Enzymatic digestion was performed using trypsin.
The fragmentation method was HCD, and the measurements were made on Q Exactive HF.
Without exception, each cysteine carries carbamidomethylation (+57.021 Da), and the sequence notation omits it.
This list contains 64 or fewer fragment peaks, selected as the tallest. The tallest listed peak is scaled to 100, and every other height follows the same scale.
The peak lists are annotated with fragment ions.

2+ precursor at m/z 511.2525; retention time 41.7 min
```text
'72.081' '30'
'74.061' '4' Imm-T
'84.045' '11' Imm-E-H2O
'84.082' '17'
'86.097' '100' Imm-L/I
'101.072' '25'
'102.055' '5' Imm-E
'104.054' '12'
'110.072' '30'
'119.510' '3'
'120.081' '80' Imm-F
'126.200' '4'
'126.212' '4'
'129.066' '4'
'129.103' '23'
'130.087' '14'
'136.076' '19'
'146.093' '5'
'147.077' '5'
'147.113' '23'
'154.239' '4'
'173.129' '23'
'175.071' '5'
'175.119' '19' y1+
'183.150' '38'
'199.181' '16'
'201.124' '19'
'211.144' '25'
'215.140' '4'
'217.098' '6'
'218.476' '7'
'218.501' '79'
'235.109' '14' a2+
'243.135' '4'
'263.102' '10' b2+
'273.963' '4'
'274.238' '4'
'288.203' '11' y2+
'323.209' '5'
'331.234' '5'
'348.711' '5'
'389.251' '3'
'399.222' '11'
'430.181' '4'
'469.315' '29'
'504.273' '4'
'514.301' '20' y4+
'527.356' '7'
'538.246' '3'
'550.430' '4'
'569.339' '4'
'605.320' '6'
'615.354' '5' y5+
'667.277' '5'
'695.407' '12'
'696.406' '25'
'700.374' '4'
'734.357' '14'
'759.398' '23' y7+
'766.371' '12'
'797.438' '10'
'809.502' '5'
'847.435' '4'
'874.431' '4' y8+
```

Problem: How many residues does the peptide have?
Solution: Its length is 9 residues.

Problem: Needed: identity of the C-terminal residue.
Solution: Arginine, symbol R.

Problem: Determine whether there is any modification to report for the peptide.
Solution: No, there is none to report.

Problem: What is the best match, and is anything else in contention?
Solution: FDGSTPELR (0.99)

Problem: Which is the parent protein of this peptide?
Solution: LD12611p (CG5340, Q86B83), residues 101 to 109.

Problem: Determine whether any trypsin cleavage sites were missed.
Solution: No site was missed.

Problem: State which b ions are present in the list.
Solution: b2.

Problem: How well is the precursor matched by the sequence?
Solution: Theory gives m/z 511.2511; the error is then +2.8 ppm.